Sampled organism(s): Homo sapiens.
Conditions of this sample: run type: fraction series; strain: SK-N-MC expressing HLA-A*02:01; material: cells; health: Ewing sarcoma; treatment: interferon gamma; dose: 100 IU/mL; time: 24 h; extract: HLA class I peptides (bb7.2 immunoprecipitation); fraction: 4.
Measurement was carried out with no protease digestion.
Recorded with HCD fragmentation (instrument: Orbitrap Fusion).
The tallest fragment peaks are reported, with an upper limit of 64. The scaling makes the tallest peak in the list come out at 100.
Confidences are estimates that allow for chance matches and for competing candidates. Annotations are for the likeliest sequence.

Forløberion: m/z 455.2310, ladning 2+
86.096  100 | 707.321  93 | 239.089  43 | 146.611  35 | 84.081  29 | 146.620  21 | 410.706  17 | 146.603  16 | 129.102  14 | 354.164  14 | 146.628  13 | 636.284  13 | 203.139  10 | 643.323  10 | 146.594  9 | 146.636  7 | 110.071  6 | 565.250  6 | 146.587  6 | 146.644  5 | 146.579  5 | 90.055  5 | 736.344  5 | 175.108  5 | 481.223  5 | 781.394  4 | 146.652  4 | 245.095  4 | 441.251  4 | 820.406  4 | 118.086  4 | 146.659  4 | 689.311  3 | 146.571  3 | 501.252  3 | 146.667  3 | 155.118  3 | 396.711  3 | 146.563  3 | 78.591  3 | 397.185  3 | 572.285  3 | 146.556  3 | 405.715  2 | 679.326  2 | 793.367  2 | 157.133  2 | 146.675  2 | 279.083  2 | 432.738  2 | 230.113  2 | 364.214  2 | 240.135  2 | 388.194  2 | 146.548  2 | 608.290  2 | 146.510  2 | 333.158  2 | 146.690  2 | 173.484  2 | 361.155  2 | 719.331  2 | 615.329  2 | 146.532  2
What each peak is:
90.055	y1
203.139	y2
565.250	b5
636.284	b6
707.321	b7
354.164	b7++
820.406	b8
410.706	b8++
501.252	b5-CH4SO
572.285	b6-CH4SO
643.323	b7-CH4SO
689.311	b7-H2O
608.290	a6
679.326	a7
230.113	int(SAA)
279.083	int(MM[Oxidation])
84.081	imm. K-NH3
86.096	imm. L/I
Best candidate: KMM[Oxidation]SAAAIA
ID confidence: 0.60
Runners-up: KM[Oxidation]MSAAAIA (0.40)